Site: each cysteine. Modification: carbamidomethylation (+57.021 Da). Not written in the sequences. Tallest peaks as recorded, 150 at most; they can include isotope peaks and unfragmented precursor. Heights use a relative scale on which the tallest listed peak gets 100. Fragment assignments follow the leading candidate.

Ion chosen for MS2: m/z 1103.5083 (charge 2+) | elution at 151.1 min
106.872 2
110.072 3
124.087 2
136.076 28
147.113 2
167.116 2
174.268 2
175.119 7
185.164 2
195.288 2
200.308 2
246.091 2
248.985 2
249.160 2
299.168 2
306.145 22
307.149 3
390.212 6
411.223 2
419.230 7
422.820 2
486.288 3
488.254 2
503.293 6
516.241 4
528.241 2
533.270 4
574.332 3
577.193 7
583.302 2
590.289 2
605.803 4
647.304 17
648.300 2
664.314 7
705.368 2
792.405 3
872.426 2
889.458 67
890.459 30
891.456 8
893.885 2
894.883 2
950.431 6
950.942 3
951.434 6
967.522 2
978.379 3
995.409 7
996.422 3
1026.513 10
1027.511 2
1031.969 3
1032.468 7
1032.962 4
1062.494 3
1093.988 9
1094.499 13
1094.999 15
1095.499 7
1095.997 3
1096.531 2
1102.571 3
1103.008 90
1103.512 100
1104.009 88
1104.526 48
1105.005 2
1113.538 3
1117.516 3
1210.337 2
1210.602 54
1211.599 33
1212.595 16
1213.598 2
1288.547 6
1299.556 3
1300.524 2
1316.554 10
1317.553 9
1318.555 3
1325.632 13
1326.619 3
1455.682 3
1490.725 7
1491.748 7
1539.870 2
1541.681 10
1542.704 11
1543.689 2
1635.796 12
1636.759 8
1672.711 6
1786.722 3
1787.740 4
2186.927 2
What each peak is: 175.119 y1 +R, 390.212 y3 +NT, 503.293 y4 +L, 574.332 y5 +A, 705.368 y6 +M, 792.405 y7 +S, 889.458 y8 +P, 1026.513 y9 +H, 1113.538 y10 +S, 1210.602 y11 +P, 605.803 y11++, 1325.632 y12 +D, 1541.681 y14 +SE, 1672.711 y15 +M, 893.885 y16++ +N, 950.431 y17++ +L, 1031.969 y18++ +Y, 306.145 b3 +AAY, 419.230 b4 +L, 533.270 b5 +N, 664.314 b6 +M, 995.409 b9 +SED, 1316.554 b12 +PSH, 872.426 y8-NH3, 1096.531 y10-NH3, 516.241 b5-NH3, 978.379 b9-NH3, 1299.556 b12-NH3, 1093.988 precursor-H2O++, 1094.499 precursor-NH3++, 1103.008 precursor++, 246.091 int. NM, 110.072 H immonium, 136.076 Y immonium, 307.149 b3 isotope, 890.459 y8 isotope, 891.456 y8 2nd isotope, 1027.511 y9 isotope, 1032.468 y18++ isotope, 1032.962 y18++ 2nd isotope, 1094.999 precursor-NH3++ isotope, 1095.499 precursor-NH3++ 2nd isotope, 1095.997 precursor-NH3++ 3rd isotope, 1103.512 precursor++ isotope, 1104.009 precursor++ 2nd isotope, 1211.599 y11 isotope, 1212.595 y11 2nd isotope, 1213.598 y11 3rd isotope, 1317.553 b12 isotope, 1318.555 b12 2nd isotope
Candidate: AAYLNMSEDPSHPSMALNTR selected as M+1 (prob. 90%)
Protein: Chromodomain-helicase-DNA-binding protein 4 (CHD4, Q14839)
Organism: Homo sapiens
Residues whose order the peaks leave open: S7-E8, N18-T19

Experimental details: Organism: Homo sapiens. The sample: material: cell line; strain: A2780CP70. Cleaved with trypsin. Method used for fragmentation: HCD.